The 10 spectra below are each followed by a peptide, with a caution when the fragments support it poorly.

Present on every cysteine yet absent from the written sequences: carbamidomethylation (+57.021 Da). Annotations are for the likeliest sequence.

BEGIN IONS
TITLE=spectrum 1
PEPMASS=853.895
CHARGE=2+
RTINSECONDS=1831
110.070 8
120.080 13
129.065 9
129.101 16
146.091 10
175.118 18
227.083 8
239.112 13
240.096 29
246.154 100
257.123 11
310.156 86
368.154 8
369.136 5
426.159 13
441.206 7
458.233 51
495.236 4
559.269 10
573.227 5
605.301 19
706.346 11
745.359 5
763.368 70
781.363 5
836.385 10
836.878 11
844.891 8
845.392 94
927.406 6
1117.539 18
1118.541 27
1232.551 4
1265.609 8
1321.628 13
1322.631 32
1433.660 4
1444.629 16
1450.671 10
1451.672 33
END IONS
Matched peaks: 175.118: y1 +R, 246.154: y2 +A, 458.233: y4 +PD, 605.301: y5 +F, 706.346: y6 +T, 763.368: y7 +G, 1117.539: y8 +K(bio), 559.269: y8 2+, 1321.628: y10 +GF, 1450.671: y11 +E, 257.123: b2 +QQ, 441.206: y4-NH3, 745.359: y7-H2O, 239.112: b2-H2O, 240.096: b2-NH3, 368.154: b3-H2O, 369.136: b3-NH3, 426.159: b4-NH3, 573.227: b5-NH3, 844.891: precursor-H2O 2+, 120.080: F immonium
Candidate: QQEGFK(bio)GTFPDAR 0.90

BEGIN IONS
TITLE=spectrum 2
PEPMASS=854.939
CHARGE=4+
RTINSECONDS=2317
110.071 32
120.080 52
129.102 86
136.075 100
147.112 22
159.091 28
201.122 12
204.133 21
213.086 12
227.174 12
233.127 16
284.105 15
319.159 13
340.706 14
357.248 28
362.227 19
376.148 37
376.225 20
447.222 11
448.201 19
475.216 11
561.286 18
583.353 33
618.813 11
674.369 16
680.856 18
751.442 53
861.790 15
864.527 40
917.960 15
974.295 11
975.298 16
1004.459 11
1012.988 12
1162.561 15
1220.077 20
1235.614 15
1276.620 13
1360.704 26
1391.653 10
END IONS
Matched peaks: 147.112: y1 +K, 204.133: y2 +G, 319.159: y3 +D, 448.201: y4 +E, 561.286: y5 +I, 674.369: y6 +L, 1391.653: y12, 1012.988: y17 2+, 1162.561: y20 2+ +GEL, 1220.077: y21 2+ +D, 1276.620: y22 2+ +I, 583.353: b6, 340.706: b7 2+ +P, 751.442: b8 +A, 376.225: b8 2+, 864.527: b9 +I, 129.102: a2, 227.174: II internal, 136.075: Y immonium, 159.091: W immonium
Candidate: VGLKGQPAIIDGELYNEVKVEESSWLIEDGK selected as M+1 0.90

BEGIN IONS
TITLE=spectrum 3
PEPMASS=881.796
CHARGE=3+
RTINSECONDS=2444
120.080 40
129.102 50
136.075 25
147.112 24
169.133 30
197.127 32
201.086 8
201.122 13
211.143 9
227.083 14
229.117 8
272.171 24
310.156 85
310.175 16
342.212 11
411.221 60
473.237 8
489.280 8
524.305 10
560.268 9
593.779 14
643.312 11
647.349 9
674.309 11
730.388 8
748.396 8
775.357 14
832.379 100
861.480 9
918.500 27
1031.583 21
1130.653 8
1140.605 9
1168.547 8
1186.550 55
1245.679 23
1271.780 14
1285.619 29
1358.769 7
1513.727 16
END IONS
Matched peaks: 147.112: y1 +K, 310.175: y2 +Y, 473.237: y3 +Y, 560.268: y4 +S, 674.309: y5 +N, 775.357: y6 +T, 832.379: y7 +G, 1186.550: y8 +K(bio), 593.779: y8 2+, 1285.619: y9 +V, 643.312: y9 2+, 1513.727: y11 +DI, 342.212: b4, 489.280: b5 +F, 647.349: b7 +SA, 748.396: b8 +T, 861.480: b9 +L, 918.500: b10 +G, 1031.583: b11 +L, 1130.653: b12 +V, 1245.679: b13 +D, 1358.769: b14 +I, 129.102: y1-H2O, 1168.547: y8-H2O, 730.388: b8-H2O, 201.122: DI-CO internal, 229.117: DI internal, 120.080: F immonium, 136.075: Y immonium
Candidate: GGKVFSATLGLVDIVK(bio)GTNSYYK 0.90

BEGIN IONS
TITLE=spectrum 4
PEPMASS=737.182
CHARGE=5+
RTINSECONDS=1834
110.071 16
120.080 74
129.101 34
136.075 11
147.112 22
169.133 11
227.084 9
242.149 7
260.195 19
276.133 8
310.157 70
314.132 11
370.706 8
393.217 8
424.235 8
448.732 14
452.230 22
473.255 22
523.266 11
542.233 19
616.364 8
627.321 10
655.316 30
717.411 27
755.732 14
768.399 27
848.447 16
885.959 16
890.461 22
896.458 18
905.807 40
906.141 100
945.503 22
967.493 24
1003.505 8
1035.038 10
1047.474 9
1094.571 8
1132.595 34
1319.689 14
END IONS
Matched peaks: 147.112: y1 +K, 260.195: y2 +L, 616.364: y5 +NLE, 717.411: y6 +T, 848.447: y7 +M, 945.503: y8 +P, 473.255: y8 2+, 1132.595: y20 2+, 905.807: y22 3+ +PK(bio), 276.133: b2 +FQ, 542.233: b4 +EH, 655.316: b5 +I, 768.399: b6 +I, 896.458: b7 +Q, 448.732: b7 2+, 967.493: b8 +A, 129.101: y1-H2O, 627.321: a5, 242.149: IQ internal, 424.235: PK(bio)-CO internal, 452.230: PK(bio) internal, 523.266: APK(bio) internal, 110.071: H immonium, 120.080: F immonium, 906.141: y22 3+ isotope
Candidate: FQEHIIQAPK(bio)PVEAIKRPSPDEPMTNLELK 0.35

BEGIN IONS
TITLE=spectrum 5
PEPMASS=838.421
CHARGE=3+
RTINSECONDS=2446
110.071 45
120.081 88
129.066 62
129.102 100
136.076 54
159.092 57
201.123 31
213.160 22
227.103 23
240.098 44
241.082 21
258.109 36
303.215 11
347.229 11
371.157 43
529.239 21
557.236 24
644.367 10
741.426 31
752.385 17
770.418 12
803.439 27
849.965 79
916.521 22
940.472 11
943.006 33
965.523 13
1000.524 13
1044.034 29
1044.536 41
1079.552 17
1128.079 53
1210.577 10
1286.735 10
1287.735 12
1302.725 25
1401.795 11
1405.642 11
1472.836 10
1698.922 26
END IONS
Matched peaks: 347.229: y3 +LSK, 803.439: y7, 916.521: y8 +I, 1302.725: y11 +CLL, 1401.795: y12 +V, 1472.836: y13 +A, 1698.922: y15 +PE, 849.965: y15 2+, 943.006: y16 2+ +W, 1000.524: y17 2+ +D, 1044.034: y18 2+ +S, 1079.552: y19 2+ +A, 1128.079: y20 2+ +P, 752.385: y20 3+, 258.109: b2 +EQ, 129.102: y1-H2O, 240.098: b2-H2O, 241.082: b2-NH3, 201.123: LS internal, 227.103: PE internal, 371.157: PASD internal, 557.236: PASDW internal, 159.092: W immonium, 1044.536: y18 2+ isotope
Candidate: EQPASDWPEAVCLLIGRQDLSK selected as M+1 0.99

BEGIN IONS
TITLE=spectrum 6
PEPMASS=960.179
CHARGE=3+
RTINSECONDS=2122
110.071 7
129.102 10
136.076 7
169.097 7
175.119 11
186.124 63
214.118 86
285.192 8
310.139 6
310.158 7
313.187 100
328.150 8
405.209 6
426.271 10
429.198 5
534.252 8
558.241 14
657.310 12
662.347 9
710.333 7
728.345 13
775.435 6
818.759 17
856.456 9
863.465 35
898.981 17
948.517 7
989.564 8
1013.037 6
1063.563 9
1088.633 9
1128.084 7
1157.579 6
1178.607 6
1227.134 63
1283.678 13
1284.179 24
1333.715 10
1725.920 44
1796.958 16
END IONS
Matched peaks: 175.119: y1 +R, 405.209: y3 +TE, 534.252: y4 +E, 662.347: y5 +K, 775.435: y6 +L, 989.564: y8 +TL, 1088.633: y9 +V, 1725.920: y13, 863.465: y13 2+, 1796.958: y14 +A, 898.981: y14 2+, 948.517: y15 2+ +V, 1013.037: y16 2+ +E, 1063.563: y17 2+ +T, 1128.084: y18 2+ +E, 1178.607: y19 2+ +T, 1227.134: y20 2+ +P, 1283.678: y21 2+ +L, 214.118: b2 +NV, 313.187: b3 +V, 426.271: b4 +L, 186.124: a2, 285.192: a3, 169.097: AP internal, 310.139: PTE-H2O internal, 328.150: PTE internal, 429.198: PTET internal, 558.241: PTETE internal, 657.310: PTETEV internal, 1284.179: y21 2+ isotope
Candidate: NVVLPTETEVAPAK(bio)DVTLLKETER 0.75

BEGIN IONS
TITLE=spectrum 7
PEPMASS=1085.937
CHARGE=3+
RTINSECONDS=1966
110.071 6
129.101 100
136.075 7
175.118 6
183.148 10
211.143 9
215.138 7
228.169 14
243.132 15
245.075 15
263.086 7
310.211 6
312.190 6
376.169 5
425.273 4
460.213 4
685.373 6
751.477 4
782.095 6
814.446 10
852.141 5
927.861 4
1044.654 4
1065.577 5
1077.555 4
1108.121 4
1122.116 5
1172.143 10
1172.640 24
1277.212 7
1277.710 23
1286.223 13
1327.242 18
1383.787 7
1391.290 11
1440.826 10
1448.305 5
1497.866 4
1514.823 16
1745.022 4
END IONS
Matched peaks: 263.086: y2 +ED, 376.169: y3 +L, 685.373: y6 +PIV, 1514.823: y29 2+, 228.169: b2 +VK, 1286.223: b25 2+, 1391.290: b27 2+ +PI, 1440.826: b28 2+ +V, 245.075: y2-H2O, 211.143: b2-NH3, 1277.212: b25-H2O 2+, 1277.710: b25-NH3 2+, 310.211: VPL internal, 312.190: PTL internal, 425.273: PTLI internal, 110.071: H immonium
Candidate: VKPTLIAVRPPVPLPAPSHPASTN(deam)EPIVLED 0.40

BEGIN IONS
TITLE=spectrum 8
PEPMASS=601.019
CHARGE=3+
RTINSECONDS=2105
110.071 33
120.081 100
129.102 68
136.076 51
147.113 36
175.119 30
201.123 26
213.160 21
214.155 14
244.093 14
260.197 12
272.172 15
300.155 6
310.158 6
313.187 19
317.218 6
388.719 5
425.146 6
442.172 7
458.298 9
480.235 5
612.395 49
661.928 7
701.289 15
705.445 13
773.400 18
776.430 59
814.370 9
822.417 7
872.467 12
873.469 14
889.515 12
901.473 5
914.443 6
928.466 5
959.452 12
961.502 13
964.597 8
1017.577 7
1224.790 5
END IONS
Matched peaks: 147.113: y1 +K, 260.197: y2 +I, 317.218: y3 +G, 612.395: y12 2+, 661.928: y13 2+ +V, 705.445: y14 2+ +S, 244.093: b2 +EN, 129.102: y1-H2O, 120.081: F immonium
Candidate: ENFSVPVGLRGTIIGIK selected as M+1 0.90

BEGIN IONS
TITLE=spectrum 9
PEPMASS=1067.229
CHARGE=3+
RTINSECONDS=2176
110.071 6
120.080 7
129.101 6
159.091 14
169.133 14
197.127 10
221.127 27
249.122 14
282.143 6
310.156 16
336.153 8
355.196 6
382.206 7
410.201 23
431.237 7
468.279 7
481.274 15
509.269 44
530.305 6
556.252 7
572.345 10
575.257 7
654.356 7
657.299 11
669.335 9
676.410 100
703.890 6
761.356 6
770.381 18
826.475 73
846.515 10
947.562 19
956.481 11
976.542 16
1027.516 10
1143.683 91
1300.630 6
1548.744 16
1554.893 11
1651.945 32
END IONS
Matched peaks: 676.410: y6, 846.515: y8 +GI, 947.562: y9 +T, 1143.683: y11 +PV, 572.345: y11 2+, 1554.893: y16, 1651.945: y17 +P, 826.475: y17 2+, 249.122: b2 +TF, 336.153: b3 +S, 1548.744: b12, 129.101: y1-H2O, 575.257: b5-H2O, 761.356: b7-H2O, 221.127: a2, 169.133: VP-CO internal, 197.127: VP internal, 282.143: PPS internal, 355.196: PVTG internal, 410.201: PPSGA internal, 431.237: PPHV internal, 468.279: PVTGI internal, 509.269: PPSGAV internal, 530.305: PPHVV internal, 556.252: SK(bio)N internal, 657.299: TSK(bio)N internal, 669.335: SK(bio)NL internal, 110.071: H immonium, 120.080: F immonium, 159.091: W immonium
Candidate: TFSWASVTSK(bio)NLPPSGAVPVTGIPPHVVK 0.30

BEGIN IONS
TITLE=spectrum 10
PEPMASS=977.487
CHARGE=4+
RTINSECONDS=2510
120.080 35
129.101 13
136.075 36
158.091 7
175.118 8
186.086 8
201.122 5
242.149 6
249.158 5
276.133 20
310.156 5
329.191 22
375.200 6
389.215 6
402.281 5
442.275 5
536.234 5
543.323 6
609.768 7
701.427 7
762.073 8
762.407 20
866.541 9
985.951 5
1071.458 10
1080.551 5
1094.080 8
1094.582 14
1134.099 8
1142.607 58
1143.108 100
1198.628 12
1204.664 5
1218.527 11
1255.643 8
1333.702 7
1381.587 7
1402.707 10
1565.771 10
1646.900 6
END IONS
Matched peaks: 402.281: y3 +RVK, 701.427: y6 +AID, 1204.664: y10, 1333.702: y11 +E, 1646.900: y14 +SLI, 1094.080: y19 2+, 1142.607: y20 2+ +P, 762.073: y20 3+, 186.086: b2 +NA, 1071.458: b9, 536.234: b9 2+, 1218.527: b10 +F, 609.768: b10 2+, 1381.587: b11 +Y, 129.101: y1-H2O, 1134.099: y20-NH3 2+, 158.091: a2, 201.122: IS internal, 242.149: LQ internal, 276.133: QF internal, 389.215: LQF internal, 120.080: F immonium, 136.075: Y immonium, 762.407: y20 3+ isotope, 1094.582: y19 2+ isotope, 1143.108: y20 2+ isotope
Candidate: NASYPHCLQFYLQPPSENISLIEFENLAIDRVK selected as M+1 0.70; or NASYPHCLQFYLQPPSEN(deam)ISLIEFENLAIDRVK 0.10; or NASYPHCLQFYLQ(deam)PPSENISLIEFENLAIDRVK 0.05
The extra dalton could be deamidation or an isotope peak.

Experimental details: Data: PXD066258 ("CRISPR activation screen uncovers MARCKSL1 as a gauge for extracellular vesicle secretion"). The origin of the sample is Homo sapiens. TurboID streptavidin pull-down gel bands; reduction, alkylation, in-gel trypsin digestion. The peptides result from digestion with trypsin. Fragmentation was done with HCD.